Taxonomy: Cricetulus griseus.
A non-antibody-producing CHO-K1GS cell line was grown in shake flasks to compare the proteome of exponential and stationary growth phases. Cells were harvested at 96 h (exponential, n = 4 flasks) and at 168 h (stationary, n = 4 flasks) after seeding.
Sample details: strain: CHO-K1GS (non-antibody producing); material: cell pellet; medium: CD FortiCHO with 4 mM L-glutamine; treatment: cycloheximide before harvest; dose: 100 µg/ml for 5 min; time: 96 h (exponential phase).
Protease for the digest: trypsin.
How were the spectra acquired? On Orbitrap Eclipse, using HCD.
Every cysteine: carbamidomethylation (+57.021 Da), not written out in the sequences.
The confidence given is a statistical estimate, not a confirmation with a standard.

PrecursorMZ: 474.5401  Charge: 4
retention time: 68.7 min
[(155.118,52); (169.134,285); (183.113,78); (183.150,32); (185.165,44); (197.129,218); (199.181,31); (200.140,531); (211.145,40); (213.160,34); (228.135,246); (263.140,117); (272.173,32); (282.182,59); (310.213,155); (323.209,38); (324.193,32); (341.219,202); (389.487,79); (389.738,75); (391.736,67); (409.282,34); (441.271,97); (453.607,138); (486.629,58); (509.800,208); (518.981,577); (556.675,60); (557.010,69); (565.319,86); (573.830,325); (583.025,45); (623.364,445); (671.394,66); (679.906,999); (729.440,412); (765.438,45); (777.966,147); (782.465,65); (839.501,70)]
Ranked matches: {"NLLPVLVQHVSGPLRPR": "99%"}
Modified residues: none
Formula: C86H147N27O21
Theoretical neutral mass: 1894.1265 Da
Precursor mass error: +2.5 ppm
Matched intensity: 93%
Cleavages seen: 10 of 16
Stretches of unproven order: N1-L2, S11-R15, P16-R17
Interpreted peaks: [(272.173, "y2"), (782.465, "y7"), (391.736, "y7²⁺"), (441.271, "y8²⁺"), (509.800, "y9²⁺"), (573.830, "y10²⁺"), (623.364, "y11²⁺"), (679.906, "y12²⁺"), (453.607, "y12³⁺"), (729.440, "y13²⁺"), (486.629, "y13³⁺"), (777.966, "y14²⁺"), (518.981, "y14³⁺"), (389.487, "y14⁴⁺"), (556.675, "y15³⁺"), (228.135, "b2"), (341.219, "b3"), (765.438, "y7-NH3"), (565.319, "y10-NH3²⁺"), (671.394, "y12-NH3²⁺"), (323.209, "b3-H2O"), (324.193, "b3-NH3"), (200.140, "a2"), (169.134, "internal-PV-CO"), (183.150, "internal-LP-CO"), (185.165, "internal-VL-CO"), (197.129, "internal-PV"), (211.145, "internal-LP"), (213.160, "internal-VL"), (310.213, "internal-LPV"), (409.282, "internal-PVLV"), (389.738, "y14⁴⁺ iso1"), (557.010, "y15³⁺ iso1")]